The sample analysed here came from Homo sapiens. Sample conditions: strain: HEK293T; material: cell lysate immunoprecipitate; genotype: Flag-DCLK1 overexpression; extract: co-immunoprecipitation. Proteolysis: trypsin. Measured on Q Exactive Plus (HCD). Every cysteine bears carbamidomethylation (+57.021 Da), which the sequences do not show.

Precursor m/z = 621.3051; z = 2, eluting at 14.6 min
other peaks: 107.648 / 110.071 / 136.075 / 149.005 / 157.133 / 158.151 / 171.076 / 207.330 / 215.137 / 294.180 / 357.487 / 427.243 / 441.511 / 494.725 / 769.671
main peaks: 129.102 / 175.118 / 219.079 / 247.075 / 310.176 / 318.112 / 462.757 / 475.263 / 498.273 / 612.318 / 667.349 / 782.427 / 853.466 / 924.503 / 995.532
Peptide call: DMAAAGLHSNVR - very strong, 99%
Mods: none; Chemical formula: C50H84N18O17S; Calculated monoisotopic mass: 1240.5983 Da; Precursor mass error: -2.1 ppm; Explained intensity: 65%; Backbone bonds with an ion: 7 of 11; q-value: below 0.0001; Source protein: Anaphase-promoting complex subunit 7 (ANAPC7, Q9UJX3); Location: 9-20; Taxon: Homo sapiens
What each peak is: 110.071 -> immonium H | 175.118 -> y1+ | 219.079 -> a2+ | 247.075 -> b2+ | 318.112 -> b3+ | 462.757 -> y9++ | 475.263 -> y4+ | 498.273 -> y10++ | 612.318 -> y5+ | 782.427 -> y7+ | 853.466 -> y8+ | 924.503 -> y9+ | 995.532 -> y10+